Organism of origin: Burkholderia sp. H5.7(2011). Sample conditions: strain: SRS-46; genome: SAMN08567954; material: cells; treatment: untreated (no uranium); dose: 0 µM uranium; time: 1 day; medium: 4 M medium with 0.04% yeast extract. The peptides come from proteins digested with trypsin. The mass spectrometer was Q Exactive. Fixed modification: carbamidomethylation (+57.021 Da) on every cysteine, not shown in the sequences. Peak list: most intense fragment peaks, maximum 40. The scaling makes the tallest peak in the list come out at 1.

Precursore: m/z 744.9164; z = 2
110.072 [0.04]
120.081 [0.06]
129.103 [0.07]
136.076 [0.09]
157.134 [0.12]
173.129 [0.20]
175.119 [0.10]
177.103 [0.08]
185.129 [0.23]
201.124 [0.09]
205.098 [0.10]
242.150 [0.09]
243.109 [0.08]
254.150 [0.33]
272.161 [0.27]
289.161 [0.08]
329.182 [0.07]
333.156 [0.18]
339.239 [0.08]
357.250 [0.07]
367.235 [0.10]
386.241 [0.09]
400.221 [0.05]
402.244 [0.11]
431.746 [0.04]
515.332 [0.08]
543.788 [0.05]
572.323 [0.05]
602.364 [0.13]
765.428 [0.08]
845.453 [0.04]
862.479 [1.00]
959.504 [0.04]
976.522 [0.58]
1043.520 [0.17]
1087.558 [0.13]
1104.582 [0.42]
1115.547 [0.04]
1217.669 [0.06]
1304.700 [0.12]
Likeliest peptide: IASIQNPYSLLNR
Assignment confidence: near certain
Mods: none
Monoisotopic mass: 1487.8096 Da
Explained intensity: 80%
Precursor neutral mass: 1487.818 Da
Residues the ladder does not order: I1-A2
Identified fragments:
110.072 [0.04] (?)
120.081 [0.06] (?)
129.103 [0.07] (?)
136.076 [0.09] (imm(Y))
157.134 [0.12] (a2)
173.129 [0.20] (int. SI-28)
175.119 [0.10] (y1)
177.103 [0.08] (?)
185.129 [0.23] (b2)
201.124 [0.09] (int. SI)
205.098 [0.10] (?)
242.150 [0.09] (int. IQ)
243.109 [0.08] (int. QN)
254.150 [0.33] (b3-18)
272.161 [0.27] (b3)
289.161 [0.08] (y2)
329.182 [0.07] (int. SIQ)
333.156 [0.18] (?)
339.239 [0.08] (?)
357.250 [0.07] (?)
367.235 [0.10] (b4-18)
386.241 [0.09] (?)
400.221 [0.05] (int. ASIQ)
402.244 [0.11] (y3)
431.746 [0.04] (y7^2+)
515.332 [0.08] (y4)
543.788 [0.05] (y9-18^2+)
572.323 [0.05] (?)
602.364 [0.13] (y5)
765.428 [0.08] (y6)
845.453 [0.04] (y7-17)
862.479 [1.00] (y7)
959.504 [0.04] (y8-17)
976.522 [0.58] (y8)
1043.520 [0.17] (?)
1087.558 [0.13] (?)
1104.582 [0.42] (y9)
1115.547 [0.04] (?)
1217.669 [0.06] (y10)
1304.700 [0.12] (y11)